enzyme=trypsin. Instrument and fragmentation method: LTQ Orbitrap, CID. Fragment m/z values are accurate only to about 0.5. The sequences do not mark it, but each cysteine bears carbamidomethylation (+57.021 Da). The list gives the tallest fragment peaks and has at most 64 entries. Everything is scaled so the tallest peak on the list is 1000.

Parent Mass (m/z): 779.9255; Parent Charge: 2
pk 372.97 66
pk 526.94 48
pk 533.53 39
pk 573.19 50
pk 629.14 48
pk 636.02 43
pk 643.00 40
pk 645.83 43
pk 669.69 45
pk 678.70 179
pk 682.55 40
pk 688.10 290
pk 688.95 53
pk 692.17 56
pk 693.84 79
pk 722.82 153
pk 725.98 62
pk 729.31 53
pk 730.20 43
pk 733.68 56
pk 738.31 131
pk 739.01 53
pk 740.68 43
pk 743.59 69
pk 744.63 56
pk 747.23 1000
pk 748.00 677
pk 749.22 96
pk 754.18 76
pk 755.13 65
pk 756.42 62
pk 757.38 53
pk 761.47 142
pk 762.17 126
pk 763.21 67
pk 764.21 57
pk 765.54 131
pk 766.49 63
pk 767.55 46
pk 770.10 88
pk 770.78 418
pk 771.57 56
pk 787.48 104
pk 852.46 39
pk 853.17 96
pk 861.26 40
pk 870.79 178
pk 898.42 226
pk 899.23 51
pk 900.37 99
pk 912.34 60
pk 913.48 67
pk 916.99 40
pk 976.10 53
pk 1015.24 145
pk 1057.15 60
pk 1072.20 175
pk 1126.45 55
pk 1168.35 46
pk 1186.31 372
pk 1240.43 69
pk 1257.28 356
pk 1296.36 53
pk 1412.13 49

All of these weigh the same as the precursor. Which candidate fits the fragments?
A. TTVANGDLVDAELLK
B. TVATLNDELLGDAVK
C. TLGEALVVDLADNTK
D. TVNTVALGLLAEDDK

Option: A; peptide: TTVANGDLVDAELLK. Compare the matched b and y ions: 13 for A, 3 for B, 2 for C and 2 for D.

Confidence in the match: 99%
Peak labels:
| m/z | ion |
|---|---|
| 526.94 | b6-NH3 |
| 573.19 | y5 |
| 629.14 | y12++ |
| 678.70 | y13++ |
| 688.10 | y6 |
| 688.95 | y6 13C |
| 729.31 | y14++ |
| 754.18 | b8-H2O |
| 770.10 | y7-NH3 |
| 770.78 | precursor-H2O++ |
| 787.48 | y7 |
| 853.17 | b9-H2O |
| 900.37 | y8 |
| 1015.24 | y9 |
| 1057.15 | b11 |
| 1072.20 | y10 |
| 1186.31 | y11 or b12 |
| 1240.43 | y12-NH3 |
| 1257.28 | y12 |